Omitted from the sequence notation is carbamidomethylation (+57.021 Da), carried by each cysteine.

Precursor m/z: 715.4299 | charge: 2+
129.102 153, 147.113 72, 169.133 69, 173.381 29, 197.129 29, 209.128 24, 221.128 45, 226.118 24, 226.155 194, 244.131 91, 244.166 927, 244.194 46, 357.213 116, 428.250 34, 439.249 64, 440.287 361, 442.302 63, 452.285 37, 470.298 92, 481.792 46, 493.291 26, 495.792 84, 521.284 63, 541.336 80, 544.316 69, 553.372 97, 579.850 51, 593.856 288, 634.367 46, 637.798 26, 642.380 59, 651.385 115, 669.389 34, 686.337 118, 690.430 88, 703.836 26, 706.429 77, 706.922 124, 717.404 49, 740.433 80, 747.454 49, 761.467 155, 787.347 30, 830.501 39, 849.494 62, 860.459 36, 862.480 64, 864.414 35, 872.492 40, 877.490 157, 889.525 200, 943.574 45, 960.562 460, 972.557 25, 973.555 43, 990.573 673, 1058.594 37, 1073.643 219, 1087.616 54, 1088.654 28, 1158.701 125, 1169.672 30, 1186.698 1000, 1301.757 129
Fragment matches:
147.113: y1
244.166: y2
440.287: y4
553.372: y5
690.430: y6
761.467: y7
889.525: y8
960.562: y9
1073.643: y10
1301.757: y12
651.385: y12++
244.131: b2
357.213: b3
470.298: b4
541.336: b5
669.389: b6
740.433: b7
877.490: b8
439.249: b8++
990.573: b9
495.792: b9++
1087.616: b10
544.316: b10++
1186.698: b11
593.856: b11++
642.380: b12++
129.102: y1-H2O
226.155: y2-H2O
872.492: y8-NH3
226.118: b2-H2O
452.285: b4-H2O
860.459: b8-NH3
972.557: b9-H2O
973.555: b9-NH3
1169.672: b11-NH3
442.302: a4
849.494: a8
1158.701: a11
706.429: parent-H2O++
706.922: parent-NH3++
169.133: int(PV-CO)
197.129: int(PV)
Possible identities:
- KDLLAQAHLPVPK (confidence 99%)
Modifications: none
Chemical formula: C66H112N18O17
Monoisotopic mass: 1428.8453 Da
Error: -0.0 ppm
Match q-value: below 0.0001
Source protein: Putative ABC transporter-binding protein (FEAC_27220, A0A0D8FQH5)
Species: Ferrimicrobium acidiphilum
Measured neutral mass: 1428.845 Da
Order not shown by the fragments: none

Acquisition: Species sampled: Ferrimicrobium acidiphilum DSM 19497. The sample: strain: DSM 19497; material: cells. Digestion: trypsin. Measured on Orbitrap Fusion (HCD).